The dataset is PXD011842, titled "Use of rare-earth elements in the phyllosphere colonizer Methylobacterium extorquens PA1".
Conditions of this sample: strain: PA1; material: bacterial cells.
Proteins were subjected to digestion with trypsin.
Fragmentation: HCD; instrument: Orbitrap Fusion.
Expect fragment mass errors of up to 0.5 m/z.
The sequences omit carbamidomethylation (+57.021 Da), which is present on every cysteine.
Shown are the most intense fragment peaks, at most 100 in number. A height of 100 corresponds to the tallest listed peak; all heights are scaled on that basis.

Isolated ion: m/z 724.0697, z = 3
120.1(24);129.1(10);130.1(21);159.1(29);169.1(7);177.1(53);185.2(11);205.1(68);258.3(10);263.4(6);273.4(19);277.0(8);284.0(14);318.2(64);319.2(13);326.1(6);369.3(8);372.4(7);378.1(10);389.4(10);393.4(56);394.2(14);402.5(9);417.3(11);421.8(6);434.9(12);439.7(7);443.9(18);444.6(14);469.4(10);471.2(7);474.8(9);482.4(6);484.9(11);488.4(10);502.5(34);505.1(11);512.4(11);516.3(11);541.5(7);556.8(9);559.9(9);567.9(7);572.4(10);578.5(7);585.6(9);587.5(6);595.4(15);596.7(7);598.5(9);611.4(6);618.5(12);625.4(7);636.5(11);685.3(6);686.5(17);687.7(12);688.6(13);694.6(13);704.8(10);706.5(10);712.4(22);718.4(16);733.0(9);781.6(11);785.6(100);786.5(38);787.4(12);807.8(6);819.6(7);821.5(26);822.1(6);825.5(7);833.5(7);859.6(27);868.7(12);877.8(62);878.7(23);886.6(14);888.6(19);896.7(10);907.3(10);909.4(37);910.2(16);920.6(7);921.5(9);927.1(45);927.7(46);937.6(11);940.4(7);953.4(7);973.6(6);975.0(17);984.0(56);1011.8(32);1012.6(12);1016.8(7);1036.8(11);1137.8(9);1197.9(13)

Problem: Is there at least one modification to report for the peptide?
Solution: No.

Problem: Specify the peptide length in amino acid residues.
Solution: Number of residues: 19.

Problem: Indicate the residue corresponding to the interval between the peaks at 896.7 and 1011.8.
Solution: Observed difference: 115.1. Matching residue: aspartate (D). Residue mass: 115.0.

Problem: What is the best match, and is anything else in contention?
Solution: GFLVLRPIDWSTPADILEK (secure)

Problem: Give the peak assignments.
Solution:
389.4: y3
502.5: y4
688.6: y6
785.6: y7
393.4: y7^2
886.6: y8
443.9: y8^2
973.6: y9
694.6: y12^2
877.8: y15^2
585.6: y15^3
927.1: y16^2
984.0: y17^2
205.1: b2
318.2: b3
417.3: b4
686.5: b6
896.7: b8
1011.8: b9
1197.9: b10
129.1: y1-H2O
258.3: y2-H2O
372.4: y3-NH3
512.4: b5-H2O
177.1: a2
718.4: prec-H2O^3
120.1: immonium F
159.1: immonium W
786.5: y7 isotope

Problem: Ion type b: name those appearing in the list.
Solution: b2, b3, b4, b6, b8, b9 and b10.